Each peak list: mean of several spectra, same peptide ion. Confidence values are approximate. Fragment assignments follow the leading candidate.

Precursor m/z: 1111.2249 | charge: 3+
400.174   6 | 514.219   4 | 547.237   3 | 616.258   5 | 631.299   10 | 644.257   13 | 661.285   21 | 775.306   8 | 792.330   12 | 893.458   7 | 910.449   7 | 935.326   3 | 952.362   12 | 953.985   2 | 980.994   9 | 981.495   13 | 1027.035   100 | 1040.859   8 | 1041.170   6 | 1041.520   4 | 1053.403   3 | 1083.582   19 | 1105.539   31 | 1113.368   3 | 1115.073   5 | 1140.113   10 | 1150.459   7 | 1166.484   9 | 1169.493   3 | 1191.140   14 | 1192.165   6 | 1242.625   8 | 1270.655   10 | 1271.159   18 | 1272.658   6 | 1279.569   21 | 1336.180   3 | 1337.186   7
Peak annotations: 1027.035 is y19++, 1105.539 is precursor-NH3+++, 661.285 is b6, 1279.569 is b11, 1083.582 is y20++, 1271.159 is y23++ isotope, 644.257 is b6-NH3, 952.362 is b8, 792.330 is b7, 1140.113 is y21++, 1270.655 is y23++, 1166.484 is b10, 775.306 is b7-NH3, 893.458 is y16++, 400.174 is b4, 514.219 is b5, 1336.180 is y24++, 935.326 is b8-NH3, 1053.403 is b9
Sequence: VNADNFMC(cam)TLLPGISNHPQIQYSPGGLLFK
Assignment confidence: very likely, 90%
Competing matches: none found
PTMs: carbamidomethylation on C8; Intensity explained: 71%

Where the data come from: Species of origin: Zea mays. Fragmentation by CID.